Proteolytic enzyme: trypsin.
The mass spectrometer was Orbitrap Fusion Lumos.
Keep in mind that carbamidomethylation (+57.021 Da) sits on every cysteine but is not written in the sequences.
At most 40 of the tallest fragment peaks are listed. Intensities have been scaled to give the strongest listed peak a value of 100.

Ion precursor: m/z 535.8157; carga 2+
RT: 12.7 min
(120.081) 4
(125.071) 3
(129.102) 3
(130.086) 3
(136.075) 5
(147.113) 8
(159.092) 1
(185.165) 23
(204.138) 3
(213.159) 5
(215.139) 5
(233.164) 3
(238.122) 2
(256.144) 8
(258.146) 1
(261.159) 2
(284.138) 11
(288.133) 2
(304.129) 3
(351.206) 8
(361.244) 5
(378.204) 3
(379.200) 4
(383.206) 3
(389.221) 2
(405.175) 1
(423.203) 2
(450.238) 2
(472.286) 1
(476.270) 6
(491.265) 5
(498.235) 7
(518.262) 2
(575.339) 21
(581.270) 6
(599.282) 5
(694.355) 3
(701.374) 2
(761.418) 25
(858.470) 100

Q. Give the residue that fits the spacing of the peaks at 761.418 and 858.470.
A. Delta = 97.052; match: proline (P) (residue mass 97.053).

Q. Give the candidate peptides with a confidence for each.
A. LVPWVDTIK [almost certain]

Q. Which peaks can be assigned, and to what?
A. y1-H2O+ = 129.10; y1-NH3+ = 130.09; y1+ = 147.11; W immonium = 159.09; a2+ = 185.17; b2+ = 213.16; int. TI = 215.14; int. PW-CO = 256.14; int. PW = 284.14; y3+ = 361.24; int. VPW = 383.21; y4+ = 476.27; int. PWVD = 498.24; y5+ = 575.34; int. PWVDT = 599.28; y6+ = 761.42; y7+ = 858.47

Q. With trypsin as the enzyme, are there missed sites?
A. Zero missed sites.